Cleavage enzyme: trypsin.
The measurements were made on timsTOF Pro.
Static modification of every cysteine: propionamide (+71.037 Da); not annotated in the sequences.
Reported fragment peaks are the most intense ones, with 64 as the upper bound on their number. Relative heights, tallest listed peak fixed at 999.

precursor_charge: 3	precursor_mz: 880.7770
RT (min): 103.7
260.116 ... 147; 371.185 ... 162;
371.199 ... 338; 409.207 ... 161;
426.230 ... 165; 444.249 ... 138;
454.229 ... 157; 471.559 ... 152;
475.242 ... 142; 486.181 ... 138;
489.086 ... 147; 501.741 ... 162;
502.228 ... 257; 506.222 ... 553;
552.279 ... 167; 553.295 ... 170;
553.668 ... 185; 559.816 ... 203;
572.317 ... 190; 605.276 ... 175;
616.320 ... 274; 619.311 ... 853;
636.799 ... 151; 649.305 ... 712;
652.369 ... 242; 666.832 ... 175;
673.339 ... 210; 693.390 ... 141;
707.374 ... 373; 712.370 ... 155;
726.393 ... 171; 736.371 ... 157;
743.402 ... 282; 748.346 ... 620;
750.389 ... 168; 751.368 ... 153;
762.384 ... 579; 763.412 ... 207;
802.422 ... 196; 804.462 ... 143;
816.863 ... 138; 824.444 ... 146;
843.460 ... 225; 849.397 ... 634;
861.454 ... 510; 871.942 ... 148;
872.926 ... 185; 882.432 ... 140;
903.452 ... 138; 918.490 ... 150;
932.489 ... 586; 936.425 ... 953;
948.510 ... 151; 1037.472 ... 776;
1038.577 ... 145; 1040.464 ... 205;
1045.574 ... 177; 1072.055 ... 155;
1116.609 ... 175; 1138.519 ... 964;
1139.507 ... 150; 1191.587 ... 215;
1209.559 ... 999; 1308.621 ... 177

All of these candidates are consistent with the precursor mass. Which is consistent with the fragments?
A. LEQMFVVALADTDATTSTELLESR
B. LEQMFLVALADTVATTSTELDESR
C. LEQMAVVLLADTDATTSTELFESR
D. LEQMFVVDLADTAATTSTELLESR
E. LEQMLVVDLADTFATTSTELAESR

(B)

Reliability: 0.99
Marked peaks:
mz,ion
502.228,b4
506.222,y4
605.276,y11^2+
619.311,y5
649.305,b5
748.346,y6
762.384,b6
849.397,y7
861.454,b7
932.489,b8
936.425,y8
1037.472,y9
1045.574,b9
1116.609,b10
1138.519,y10
1209.559,y11
1308.621,y12